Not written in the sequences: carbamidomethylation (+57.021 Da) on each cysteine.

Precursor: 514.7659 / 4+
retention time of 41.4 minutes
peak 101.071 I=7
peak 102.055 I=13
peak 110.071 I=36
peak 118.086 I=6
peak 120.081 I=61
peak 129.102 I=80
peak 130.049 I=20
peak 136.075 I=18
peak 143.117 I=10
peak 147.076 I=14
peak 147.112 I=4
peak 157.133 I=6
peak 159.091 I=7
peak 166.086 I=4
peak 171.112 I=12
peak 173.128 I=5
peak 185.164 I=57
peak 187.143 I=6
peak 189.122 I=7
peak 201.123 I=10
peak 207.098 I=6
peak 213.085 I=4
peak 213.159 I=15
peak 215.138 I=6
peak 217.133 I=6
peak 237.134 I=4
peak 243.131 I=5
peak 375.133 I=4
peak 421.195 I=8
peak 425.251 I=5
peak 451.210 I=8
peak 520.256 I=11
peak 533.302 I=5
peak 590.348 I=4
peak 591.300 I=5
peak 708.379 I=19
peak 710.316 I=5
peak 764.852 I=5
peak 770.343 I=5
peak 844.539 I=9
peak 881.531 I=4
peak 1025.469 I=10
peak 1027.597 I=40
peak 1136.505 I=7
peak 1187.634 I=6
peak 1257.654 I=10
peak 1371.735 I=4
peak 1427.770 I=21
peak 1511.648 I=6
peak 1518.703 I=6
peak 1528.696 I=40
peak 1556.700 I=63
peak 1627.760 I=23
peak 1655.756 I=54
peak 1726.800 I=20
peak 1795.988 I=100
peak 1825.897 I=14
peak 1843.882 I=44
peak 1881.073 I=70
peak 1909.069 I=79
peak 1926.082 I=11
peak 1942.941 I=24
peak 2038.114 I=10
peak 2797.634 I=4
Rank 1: IVGGFKCEKNSQPWHVAV
How sure: probable, 90%
Alternative assignments: none
PTMs: only the fixed ones
Theoretical neutral mass: 2055.0360 Da
Bonds covered: 6 of 17
Precursor neutral mass: 2055.034 Da
Fragment ions:
peak 101.071 I=7 = imm(Q)
peak 102.055 I=13 = imm(E)
peak 110.071 I=36 = imm(H)
peak 118.086 I=6 = y1
peak 120.081 I=61 = imm(F)
peak 129.102 I=80 = unassigned
peak 130.049 I=20 = unassigned
peak 136.075 I=18 = unassigned
peak 143.117 I=10 = unassigned
peak 147.076 I=14 = unassigned
peak 147.112 I=4 = unassigned
peak 157.133 I=6 = unassigned
peak 159.091 I=7 = imm(W)
peak 166.086 I=4 = unassigned
peak 171.112 I=12 = y2-H2O
peak 173.128 I=5 = unassigned
peak 185.164 I=57 = a2
peak 187.143 I=6 = unassigned
peak 189.122 I=7 = y2
peak 201.123 I=10 = unassigned
peak 207.098 I=6 = unassigned
peak 213.085 I=4 = unassigned
peak 213.159 I=15 = b2
peak 215.138 I=6 = unassigned
peak 217.133 I=6 = unassigned
peak 237.134 I=4 = unassigned
peak 243.131 I=5 = unassigned
peak 375.133 I=4 = unassigned
peak 421.195 I=8 = int. PWH
peak 425.251 I=5 = y4
peak 451.210 I=8 = unassigned
peak 520.256 I=11 = unassigned
peak 533.302 I=5 = unassigned
peak 590.348 I=4 = unassigned
peak 591.300 I=5 = int. PWHVA
peak 708.379 I=19 = y6
peak 710.316 I=5 = unassigned
peak 764.852 I=5 = unassigned
peak 770.343 I=5 = unassigned
peak 844.539 I=9 = unassigned
peak 881.531 I=4 = unassigned
peak 1025.469 I=10 = unassigned
peak 1027.597 I=40 = unassigned
peak 1136.505 I=7 = unassigned
peak 1187.634 I=6 = unassigned
peak 1257.654 I=10 = unassigned
peak 1371.735 I=4 = unassigned
peak 1427.770 I=21 = unassigned
peak 1511.648 I=6 = unassigned
peak 1518.703 I=6 = unassigned
peak 1528.696 I=40 = unassigned
peak 1556.700 I=63 = unassigned
peak 1627.760 I=23 = unassigned
peak 1655.756 I=54 = unassigned
peak 1726.800 I=20 = unassigned
peak 1795.988 I=100 = unassigned
peak 1825.897 I=14 = unassigned
peak 1843.882 I=44 = y16
peak 1881.073 I=70 = unassigned
peak 1909.069 I=79 = unassigned
peak 1926.082 I=11 = unassigned
peak 1942.941 I=24 = y17
peak 2038.114 I=10 = unassigned
peak 2797.634 I=4 = unassigned

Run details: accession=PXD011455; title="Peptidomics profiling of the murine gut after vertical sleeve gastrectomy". The sample analysed here came from Mus musculus. Conditions of this sample: extract: 80% acetonitrile supernatant, HLB solid phase extraction, reduced and alkylated peptides. Protease treatment was omitted before the peptides were measured. Instrument for these spectra: Q Exactive.